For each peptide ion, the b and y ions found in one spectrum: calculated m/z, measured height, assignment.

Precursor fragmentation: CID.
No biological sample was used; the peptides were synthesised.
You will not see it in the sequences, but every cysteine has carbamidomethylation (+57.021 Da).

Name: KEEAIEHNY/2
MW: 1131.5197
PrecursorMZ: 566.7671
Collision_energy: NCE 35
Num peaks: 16
182.081 4 y1
258.145 6 b2
296.124 16 y2
387.187 4 b3
419.209 25 b7^2
433.183 28 y3
458.225 8 b4
476.230 100 b8^2
571.309 2 b5
675.310 10 y5
700.351 14 b6
746.347 12 y6
837.410 41 b7
875.389 20 y7
951.453 2 b8
1004.432 32 y8

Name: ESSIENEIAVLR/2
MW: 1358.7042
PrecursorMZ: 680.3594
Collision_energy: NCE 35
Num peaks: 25
217.082 1 b2
288.203 84 y2
304.114 3 b3
387.271 42 y3
407.743 2 y7^2
417.198 6 b4
458.309 97 y4
472.264 3 y8^2
528.806 9 y9^2
546.241 9 b5
571.393 55 y5
572.322 31 y10^2
615.838 5 y11^2
660.284 4 b6
700.435 27 y6
789.326 7 b7
814.478 81 y7
902.410 12 b8
943.521 100 y8
973.447 8 b9
1056.605 16 y9
1072.516 20 b10
1143.637 12 y10
1185.600 7 b11
1230.669 1 y11

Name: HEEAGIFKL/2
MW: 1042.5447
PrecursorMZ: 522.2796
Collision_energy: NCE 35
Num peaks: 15
260.197 17 y2
260.678 1 y4^2
267.109 15 b2
389.229 1 y7^2
396.151 4 b3
407.265 15 y3
456.732 3 b8^2
467.188 4 b4
577.371 3 y5
637.294 52 b6
648.408 8 y6
777.451 24 y7
784.362 100 b7
906.493 17 y8
912.457 6 b8

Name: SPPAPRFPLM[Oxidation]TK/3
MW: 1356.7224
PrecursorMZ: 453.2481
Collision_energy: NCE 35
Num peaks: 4
185.092 7 b2
503.281 2 y8^2
538.800 3 y9^2
587.326 100 y10^2

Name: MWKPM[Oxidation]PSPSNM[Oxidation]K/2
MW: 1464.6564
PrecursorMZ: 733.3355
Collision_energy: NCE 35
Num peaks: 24
294.148 3 y2
318.127 30 b2
408.191 2 y3
446.222 9 b3
462.202 3 y8^2
495.223 3 y4
510.728 8 y9^2
529.744 3 b9^2
543.275 23 b4
574.776 38 y10^2
586.765 9 b10^2
592.276 11 y5
660.283 9 b11^2
667.815 3 y11^2
679.308 23 y6
690.310 14 b5
776.361 15 y7
787.363 2 b6
874.395 5 b7
923.396 2 y8
1020.449 100 y9
1148.544 5 y10
1172.523 5 b10
1319.558 2 b11

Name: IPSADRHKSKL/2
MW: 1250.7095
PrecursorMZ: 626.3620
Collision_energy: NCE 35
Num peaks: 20
260.197 6 y2
347.229 13 y3
369.213 1 b4
453.251 13 b8^2
475.324 5 y4
477.778 2 y8^2
484.240 18 b5
496.767 4 b9^2
521.294 17 y9^2
560.815 63 b10^2
569.820 100 y10^2
640.341 9 b6
768.484 17 y6
777.400 6 b7
883.511 2 y7
905.495 28 b8
954.548 6 y8
992.527 2 b9
1041.580 9 y9
1138.633 2 y10